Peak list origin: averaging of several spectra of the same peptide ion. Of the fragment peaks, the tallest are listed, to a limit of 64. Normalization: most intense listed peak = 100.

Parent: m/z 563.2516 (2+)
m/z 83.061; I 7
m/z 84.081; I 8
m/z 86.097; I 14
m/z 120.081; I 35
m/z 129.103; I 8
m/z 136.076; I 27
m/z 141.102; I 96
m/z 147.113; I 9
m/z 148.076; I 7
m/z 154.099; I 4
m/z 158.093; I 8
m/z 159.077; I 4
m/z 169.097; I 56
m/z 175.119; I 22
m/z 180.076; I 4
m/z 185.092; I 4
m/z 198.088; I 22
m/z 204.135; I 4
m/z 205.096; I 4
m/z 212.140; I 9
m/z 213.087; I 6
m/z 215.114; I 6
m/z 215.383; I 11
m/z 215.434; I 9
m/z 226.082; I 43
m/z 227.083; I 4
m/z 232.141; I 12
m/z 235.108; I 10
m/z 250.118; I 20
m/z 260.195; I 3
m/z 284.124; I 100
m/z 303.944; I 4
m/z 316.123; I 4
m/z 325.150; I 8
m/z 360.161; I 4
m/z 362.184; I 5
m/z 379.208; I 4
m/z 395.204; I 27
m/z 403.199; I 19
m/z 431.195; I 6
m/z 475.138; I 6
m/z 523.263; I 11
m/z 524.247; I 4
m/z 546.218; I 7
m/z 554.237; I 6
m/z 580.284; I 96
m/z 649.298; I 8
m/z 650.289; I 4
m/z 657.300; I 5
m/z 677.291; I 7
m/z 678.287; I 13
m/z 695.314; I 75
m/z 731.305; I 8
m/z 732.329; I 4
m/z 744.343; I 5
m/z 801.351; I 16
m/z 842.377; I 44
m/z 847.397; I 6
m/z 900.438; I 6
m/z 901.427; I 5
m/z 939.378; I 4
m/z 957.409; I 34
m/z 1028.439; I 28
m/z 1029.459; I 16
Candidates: {"PADFN(deam)GGSFGR": "confident, 99%"}
Molecular formula: C49H68N14O17 | Theoretical neutral mass: 1124.4887 Da | Matched intensity: 66% | Bond coverage: 9 of 10 | Source protein: Maltoporin (lamB, P02943) | Species: Escherichia coli
Peaks accounted for:
m/z 83.061; I 7; annotation unknown
m/z 84.081; I 8; annotation unknown
m/z 86.097; I 14; annotation unknown
m/z 120.081; I 35; annotation Imm-F
m/z 129.103; I 8; annotation unknown
m/z 136.076; I 27; annotation unknown
m/z 141.102; I 96; annotation a2
m/z 147.113; I 9; annotation unknown
m/z 148.076; I 7; annotation unknown
m/z 154.099; I 4; annotation unknown
m/z 158.093; I 8; annotation y1-17
m/z 159.077; I 4; annotation unknown
m/z 169.097; I 56; annotation b2
m/z 175.119; I 22; annotation y1
m/z 180.076; I 4; annotation unknown
m/z 185.092; I 4; annotation unknown
m/z 198.088; I 22; annotation unknown
m/z 204.135; I 4; annotation unknown
m/z 205.096; I 4; annotation int. FG
m/z 212.140; I 9; annotation unknown
m/z 213.087; I 6; annotation unknown
m/z 215.114; I 6; annotation y2-17
m/z 215.383; I 11; annotation unknown
m/z 215.434; I 9; annotation unknown
m/z 226.082; I 43; annotation unknown
m/z 227.083; I 4; annotation unknown
m/z 232.141; I 12; annotation y2
m/z 235.108; I 10; annotation int. SF
m/z 250.118; I 20; annotation unknown
m/z 260.195; I 3; annotation unknown
m/z 284.124; I 100; annotation b3
m/z 303.944; I 4; annotation unknown
m/z 316.123; I 4; annotation unknown
m/z 325.150; I 8; annotation unknown
m/z 360.161; I 4; annotation unknown
m/z 362.184; I 5; annotation y3-17
m/z 379.208; I 4; annotation y3
m/z 395.204; I 27; annotation unknown
m/z 403.199; I 19; annotation a4
m/z 431.195; I 6; annotation b4
m/z 475.138; I 6; annotation unknown
m/z 523.263; I 11; annotation y5
m/z 524.247; I 4; annotation unknown
m/z 546.218; I 7; annotation b5
m/z 554.237; I 6; annotation unknown
m/z 580.284; I 96; annotation y6
m/z 649.298; I 8; annotation unknown
m/z 650.289; I 4; annotation unknown
m/z 657.300; I 5; annotation unknown
m/z 677.291; I 7; annotation unknown
m/z 678.287; I 13; annotation y7-17
m/z 695.314; I 75; annotation y7
m/z 731.305; I 8; annotation unknown
m/z 732.329; I 4; annotation unknown
m/z 744.343; I 5; annotation unknown
m/z 801.351; I 16; annotation unknown
m/z 842.377; I 44; annotation y8
m/z 847.397; I 6; annotation unknown
m/z 900.438; I 6; annotation unknown
m/z 901.427; I 5; annotation unknown
m/z 939.378; I 4; annotation unknown
m/z 957.409; I 34; annotation y9
m/z 1028.439; I 28; annotation y10
m/z 1029.459; I 16; annotation y10+i

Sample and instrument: The sample analysed here came from Escherichia coli. Frag. method: HCD.